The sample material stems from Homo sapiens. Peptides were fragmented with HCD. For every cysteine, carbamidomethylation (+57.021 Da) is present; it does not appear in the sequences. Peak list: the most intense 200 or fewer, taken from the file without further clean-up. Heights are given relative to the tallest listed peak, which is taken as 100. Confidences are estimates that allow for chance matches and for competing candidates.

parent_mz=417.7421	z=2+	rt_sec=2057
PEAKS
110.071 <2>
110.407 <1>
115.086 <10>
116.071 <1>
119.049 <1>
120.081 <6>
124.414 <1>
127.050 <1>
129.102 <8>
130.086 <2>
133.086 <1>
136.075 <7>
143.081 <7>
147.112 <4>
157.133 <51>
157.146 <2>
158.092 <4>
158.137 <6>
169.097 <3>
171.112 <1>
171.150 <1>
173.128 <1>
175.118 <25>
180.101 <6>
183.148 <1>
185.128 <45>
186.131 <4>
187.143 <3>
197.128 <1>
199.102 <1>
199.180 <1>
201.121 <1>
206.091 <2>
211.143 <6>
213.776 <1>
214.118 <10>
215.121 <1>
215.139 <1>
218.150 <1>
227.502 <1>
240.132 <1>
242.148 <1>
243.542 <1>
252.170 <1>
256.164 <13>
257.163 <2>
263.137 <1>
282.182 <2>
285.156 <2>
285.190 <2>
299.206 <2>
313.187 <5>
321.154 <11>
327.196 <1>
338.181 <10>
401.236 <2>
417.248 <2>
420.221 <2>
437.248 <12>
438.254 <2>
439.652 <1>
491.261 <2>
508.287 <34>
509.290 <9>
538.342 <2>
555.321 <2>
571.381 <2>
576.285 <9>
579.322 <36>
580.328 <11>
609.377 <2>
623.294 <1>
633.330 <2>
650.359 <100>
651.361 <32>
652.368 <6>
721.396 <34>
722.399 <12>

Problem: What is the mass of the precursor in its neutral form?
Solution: Using (m/z − 1.00728) × 2, the mass is 833.470 Da.

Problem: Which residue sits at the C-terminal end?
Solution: R (arginine).

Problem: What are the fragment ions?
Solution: 175.118 y1, 338.181 y2, 437.248 y3, 508.287 y4, 579.322 y5, 650.359 y6, 721.396 y7, 185.128 b2, 256.164 b3, 158.092 y1-NH3, 321.154 y2-NH3, 420.221 y3-NH3, 491.261 y4-NH3, 633.330 y6-NH3, 157.133 a2, 115.086 AA-CO internal, 143.081 AA internal, 171.112 AV internal, 214.118 AAA internal, 242.148 AAV internal, 263.137 VY internal, 285.156 AAAA internal, 313.187 AAAV internal, 136.075 imm(Y), 158.137 a2 isotope, 186.131 b2 isotope, 215.121 AAA internal isotope, 438.254 y3 isotope, 509.290 y4 isotope, 580.328 y5 isotope, 651.361 y6 isotope, 652.368 y6 2nd isotope, 722.399 y7 isotope

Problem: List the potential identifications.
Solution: LAAAAVYR
Estimated confidence: 0.99

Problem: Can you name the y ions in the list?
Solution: y1, y2, y3, y4, y5, y6 and y7.